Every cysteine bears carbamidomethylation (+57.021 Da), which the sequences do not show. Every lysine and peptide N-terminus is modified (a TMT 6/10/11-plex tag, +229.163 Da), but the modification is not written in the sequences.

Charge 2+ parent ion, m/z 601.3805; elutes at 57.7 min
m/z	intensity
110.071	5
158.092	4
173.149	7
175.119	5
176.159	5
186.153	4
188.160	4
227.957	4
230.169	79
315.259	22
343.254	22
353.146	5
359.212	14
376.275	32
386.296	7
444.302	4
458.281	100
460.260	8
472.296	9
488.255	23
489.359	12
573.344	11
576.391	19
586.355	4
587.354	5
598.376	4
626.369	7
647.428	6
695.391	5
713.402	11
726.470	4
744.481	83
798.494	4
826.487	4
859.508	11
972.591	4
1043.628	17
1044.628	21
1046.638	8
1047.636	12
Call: LDPASIK (99%)
Error: -1.6 ppm
Explained intensity: 69%
Backbone bonds with an ion: 6 of 6
Protein: Proteasome subunit alpha type-2 (Prosalpha2, P40301)
Residues: 221-227
Organism: Drosophila melanogaster
Measured neutral mass: 1200.746 Da
Labelled peaks:
230.169	intact tag
315.259	a1
343.254	b1
376.275	y1
458.281	b2
489.359	y2
576.391	y3
598.376	a4
626.369	b4
647.428	y4
695.391	b5-H2O
713.402	b5
726.470	y5-H2O
744.481	y5
798.494	a6
826.487	b6
859.508	y6

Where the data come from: Sample species: Drosophila melanogaster. Sample details: material: embryos; time: 18-24 h after egg laying; extract: anti-HA immunoprecipitation; mixed conditions: BRWD3-HA IP and Oregon-R control IP, 3 replicates each. Protein cleavage by trypsin. Tandem mass spectra were obtained on Orbitrap Fusion by means of HCD fragmentation.